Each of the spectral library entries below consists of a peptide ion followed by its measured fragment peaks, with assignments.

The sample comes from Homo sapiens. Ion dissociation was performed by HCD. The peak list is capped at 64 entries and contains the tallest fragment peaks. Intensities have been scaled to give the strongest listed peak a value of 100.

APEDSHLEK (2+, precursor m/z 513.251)
110.07 6 Imm-H
122.08 2
129.10 22 y1-H2O
130.09 16 y1-NH3
136.08 2
141.10 33 a2
147.11 21 y1
169.10 20 b2
187.11 2
199.11 23 internal PE-CO
215.14 2
223.16 2 internal HL-CO
225.10 6 internal SH
227.10 17 internal PE
240.14 5
251.15 6 internal HL
258.15 19 y2-H2O
276.16 11 y2
280.13 2 b3-H2O
283.62 4
298.14 2 b3
322.12 5 internal DSH-H2O
338.18 9 internal SHL
340.13 9 internal DSH
342.13 14 internal PED
362.18 2
389.24 15 y3
404.68 5
420.20 5 y7-H2O^2+
423.17 2
451.16 13
453.21 8 internal DSHL
459.72 6
467.23 6 internal SHLE
468.73 7 y8-H2O^2+
469.17 6 internal EDSH
477.73 100 y8^2+
526.30 8 y4
536.25 2
538.23 2
548.21 4
554.26 5
564.24 8
566.22 15 internal PEDSH
582.26 22
613.33 31 y5
637.26 2 b6
651.31 5
679.31 17 internal PEDSHL
693.29 8
710.35 5 y6-H2O
711.30 13
722.35 2 a7
728.36 61 y6
750.34 4 b7
790.34 2
808.36 16
821.39 2
826.35 2
839.39 22 y7-H2O
857.40 67 y7
879.38 2 b8
954.46 12 y8
955.45 2
Probability: 0.99

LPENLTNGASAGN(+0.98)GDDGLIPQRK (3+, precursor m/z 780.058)
129.10 3 y1-H2O
183.15 7 a2
199.11 3 internal PE-CO
211.14 7 b2
227.10 9 internal PE
264.67 12 y4^2+
321.21 5 y5^2+
340.19 4 b3
341.14 10 internal PEN
400.23 30
406.26 12 y7^2+
426.23 3 a4
437.20 3 b4-NH3
454.23 14 b4
460.13 3
463.77 7 y8^2+
511.30 4 y4-NH3
513.32 4
528.32 100 y4
539.32 6 a5
549.80 17 y10^2+
567.31 8 b5
607.31 6 y11^2+
635.82 7 y12^2+
641.41 15 y5
668.36 4 b6
671.34 4 y13^2+
683.42 3
714.86 7 y14^2+
736.36 3
736.69 6
742.36 37 y22^3+
765.39 4 b7-NH3
774.06 4 p-H2O^3+
774.38 12 p-NH3^3+
778.39 4
783.39 3
783.83 3
811.52 12 y7
835.91 9 y17^2+
839.42 3 b8
877.92 5 y18-NH3^2+
886.43 23 y18^2+
893.44 4 b9-NH3
910.46 6 b9
926.55 6 y8
942.97 6 y19^2+
970.51 4
979.48 4 b10-H2O
997.49 3 b10
999.99 11 y20^2+
1041.57 3 y9
1055.51 3 y21-H2O^2+
1064.52 11 y21^2+
1098.59 8 y10
1113.04 4 y22^2+
1113.55 6 y22^2+ isotope
1125.56 3 b12
1142.55 4
1213.62 4 y11
1240.59 4 b13
1270.64 7 y12
1584.69 4 b17
1697.76 3 b18
Probability: 0.99